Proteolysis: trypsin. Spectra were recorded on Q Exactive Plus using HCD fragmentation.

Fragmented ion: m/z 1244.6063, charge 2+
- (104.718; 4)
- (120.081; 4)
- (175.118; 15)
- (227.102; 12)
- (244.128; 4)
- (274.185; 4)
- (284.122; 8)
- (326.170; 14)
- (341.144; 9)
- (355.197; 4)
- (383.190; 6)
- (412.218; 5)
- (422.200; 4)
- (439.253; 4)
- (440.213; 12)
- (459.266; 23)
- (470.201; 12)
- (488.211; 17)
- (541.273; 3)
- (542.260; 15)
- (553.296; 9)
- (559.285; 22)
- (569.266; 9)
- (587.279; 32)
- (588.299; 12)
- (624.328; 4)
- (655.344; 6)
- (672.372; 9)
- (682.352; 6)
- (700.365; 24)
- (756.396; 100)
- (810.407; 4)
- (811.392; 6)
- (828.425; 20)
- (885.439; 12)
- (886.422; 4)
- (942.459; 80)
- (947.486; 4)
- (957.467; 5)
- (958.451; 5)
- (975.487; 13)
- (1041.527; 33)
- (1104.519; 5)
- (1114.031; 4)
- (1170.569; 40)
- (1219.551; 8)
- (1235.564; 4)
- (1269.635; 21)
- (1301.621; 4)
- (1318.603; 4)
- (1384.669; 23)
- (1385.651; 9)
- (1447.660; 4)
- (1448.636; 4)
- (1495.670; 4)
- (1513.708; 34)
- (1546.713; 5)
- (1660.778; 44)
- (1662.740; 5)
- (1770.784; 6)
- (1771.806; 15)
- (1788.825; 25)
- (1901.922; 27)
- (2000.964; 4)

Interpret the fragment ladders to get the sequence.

Precursor: m/z 1244.6063; charge: 2+; neutral mass: 2487.198 Da.

Series: y; read from: C-terminus; start: water plus a proton (19.018):
y1 175.118: +156.100 = R
y2 274.185: +99.067 = V
y4 459.266: +185.081 = tentatively A + N, or G + Q, order unknown
y5 588.299: +129.033 = E
y7 756.396: +168.097 = tentatively A + P, order unknown
y8 885.439: +129.043 = E
y9 942.459: +57.020 = G
y10 1041.527: +99.068 = V
y11 1170.569: +129.042 = E
y12 1269.635: +99.066 = V
y13 1384.669: +115.034 = D
y14 1513.708: +129.039 = E
y15 1660.778: +147.070 = F
y16 1788.825: +128.047 = Q
y17 1901.922: +113.097 = L/I
Subtracting the last y ion from MH+: 586.28 = an unread stretch

b series, read from the N-terminus, starting from a proton (1.007):
b 488.211: +487.204 = an unread stretch
b 587.279: +99.068 = V
b 700.365: +113.086 = L/I
b 828.425: +128.060 = Q
b 975.487: +147.062 = F
b 1104.519: +129.032 = E
b 1219.551: +115.032 = D
b 1447.660: +228.109 = tentatively D + L/I, or E + V, or M + P, order unknown
b 1546.713: +99.053 = V

These steps get as far as (487.204 Da)VLQFEDVEVGE(168.097 Da)E(185.081 Da)VR, leaving the gaps open. L stands for leucine or isoleucine, which have the same mass.

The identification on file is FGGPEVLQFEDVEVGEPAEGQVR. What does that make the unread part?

487.204 Da is FGGPE, whose residues add up to 487.207.
168.097 Da is PA, whose residues add up to 168.090.
185.081 Da is GQ, whose residues add up to 185.080.
Whole peptide: calculated 2487.192 Da, measured 2487.198.

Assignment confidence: very high
Annotated peaks: {"175.118": "y1", "274.185": "y2", "459.266": "y4", "588.299": "y5", "756.396": "y7", "885.439": "y8", "942.459": "y9", "1041.527": "y10", "1170.569": "y11", "1269.635": "y12", "1384.669": "y13", "1513.708": "y14", "1660.778": "y15", "1788.825": "y16", "1901.922": "y17", "2000.964": "y18", "1114.031": "y20++", "488.211": "b5", "587.279": "b6", "700.365": "b7", "828.425": "b8", "975.487": "b9", "1104.519": "b10", "1219.551": "b11", "1447.660": "b13", "1546.713": "b14", "1771.806": "y16-NH3", "470.201": "b5-H2O", "569.266": "b6-H2O", "682.352": "b7-H2O", "810.407": "b8-H2O", "811.392": "b8-NH3", "957.467": "b9-H2O", "958.451": "b9-NH3", "559.285": "a6", "672.372": "a7", "227.102": "PE internal", "284.122": "GPE internal", "326.170": "PEV internal", "341.144": "GGPE internal", "383.190": "GPEV internal", "439.253": "PEVL internal", "120.081": "immonium F"}